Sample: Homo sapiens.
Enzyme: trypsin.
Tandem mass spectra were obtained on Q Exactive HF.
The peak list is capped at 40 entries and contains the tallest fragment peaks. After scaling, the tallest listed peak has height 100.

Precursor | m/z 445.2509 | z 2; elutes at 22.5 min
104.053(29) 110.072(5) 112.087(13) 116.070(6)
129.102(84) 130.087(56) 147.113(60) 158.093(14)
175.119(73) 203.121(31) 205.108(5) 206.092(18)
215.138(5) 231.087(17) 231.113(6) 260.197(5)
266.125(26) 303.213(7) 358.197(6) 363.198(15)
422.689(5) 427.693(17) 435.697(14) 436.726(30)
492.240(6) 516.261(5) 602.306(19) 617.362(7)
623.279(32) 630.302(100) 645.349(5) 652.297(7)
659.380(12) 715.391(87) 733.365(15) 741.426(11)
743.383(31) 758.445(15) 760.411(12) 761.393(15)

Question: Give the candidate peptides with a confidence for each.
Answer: {"MVRENLK": "98%"}

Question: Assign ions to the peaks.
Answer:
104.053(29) [M immonium] 110.072(5) [n/a] 112.087(13) [R-NH3 immonium] 116.070(6) [n/a]
129.102(84) [y1-H2O] 130.087(56) [y1-NH3] 147.113(60) [y1] 158.093(14) [n/a]
175.119(73) [n/a] 203.121(31) [a2] 205.108(5) [n/a] 206.092(18) [n/a]
215.138(5) [n/a] 231.087(17) [n/a] 231.113(6) [b2] 260.197(5) [y2]
266.125(26) [n/a] 303.213(7) [n/a] 358.197(6) [n/a] 363.198(15) [b6-H2O++]
422.689(5) [n/a] 427.693(17) [n/a] 435.697(14) [n/a] 436.726(30) [n/a]
492.240(6) [n/a] 516.261(5) [b4] 602.306(19) [a5] 617.362(7) [n/a]
623.279(32) [n/a] 630.302(100) [b5] 645.349(5) [n/a] 652.297(7) [n/a]
659.380(12) [y5] 715.391(87) [a6] 733.365(15) [n/a] 741.426(11) [y6-NH3]
743.383(31) [b6] 758.445(15) [y6] 760.411(12) [n/a] 761.393(15) [n/a]

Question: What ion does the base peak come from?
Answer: At m/z 630.302: b5, corresponding to the first 5 residues (MVREN), charge 1+.